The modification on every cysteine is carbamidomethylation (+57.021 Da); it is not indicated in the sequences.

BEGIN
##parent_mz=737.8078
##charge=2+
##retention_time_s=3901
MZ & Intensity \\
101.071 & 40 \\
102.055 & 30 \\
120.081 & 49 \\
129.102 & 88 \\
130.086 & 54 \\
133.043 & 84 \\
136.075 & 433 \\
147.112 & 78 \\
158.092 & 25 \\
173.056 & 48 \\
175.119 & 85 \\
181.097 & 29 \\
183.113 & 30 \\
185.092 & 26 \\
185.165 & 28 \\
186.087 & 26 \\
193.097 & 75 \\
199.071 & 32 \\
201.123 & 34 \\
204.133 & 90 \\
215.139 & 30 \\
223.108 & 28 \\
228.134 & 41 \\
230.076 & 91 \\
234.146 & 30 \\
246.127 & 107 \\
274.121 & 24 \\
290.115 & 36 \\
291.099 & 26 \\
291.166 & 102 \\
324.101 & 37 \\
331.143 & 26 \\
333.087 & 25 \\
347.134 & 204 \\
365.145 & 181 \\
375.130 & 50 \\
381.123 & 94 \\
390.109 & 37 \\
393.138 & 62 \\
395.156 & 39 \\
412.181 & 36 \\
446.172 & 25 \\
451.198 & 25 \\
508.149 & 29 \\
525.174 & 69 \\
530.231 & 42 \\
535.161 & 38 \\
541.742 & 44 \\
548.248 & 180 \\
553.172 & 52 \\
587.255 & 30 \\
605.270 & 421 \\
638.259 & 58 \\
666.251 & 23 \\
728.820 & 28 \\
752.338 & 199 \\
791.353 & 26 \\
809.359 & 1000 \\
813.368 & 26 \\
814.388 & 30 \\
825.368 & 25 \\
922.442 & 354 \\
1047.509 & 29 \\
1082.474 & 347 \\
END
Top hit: GDGYCIGFGPCSGK
Certainty: 99%
Mods: only the fixed ones
Calculated monoisotopic mass: 1473.6017 Da
Matched intensity: 80%
Backbone bonds with an ion: 12 of 13
Protein's organism: Marchantia polymorpha
Precursor neutral mass: 1473.601 Da
Order not shown by the fragments: G1-D2
Ions assigned: y8 809.359, imm(Y) 136.075, y6 605.270, y9 922.442, y10 1082.474, y7 752.338, a4 365.145, y5 548.248, int. CI-CO 246.127, y3 291.166, int. GYC 381.123, b3 230.076, y2 204.133, y1-H2O 129.102, imm(C(cam)) 133.043, y1 147.112, a5 525.174, b4 393.138, a6 638.259, y1-NH3 130.086, b5 553.172, b4-H2O 375.130, imm(F) 120.081, b2 173.056, y10^2 541.742, y5-H2O 530.231, b5-H2O 535.161, int. YC 324.101, y6-H2O 587.255, int. CIG 331.143, y8-H2O 791.353, y4 451.198, int. CI 274.121, b6 666.251

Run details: Sample from Marchantia polymorpha. The enzyme used for digestion was trypsin. The instrument was Q Exactive Plus, and the fragmentation method was HCD.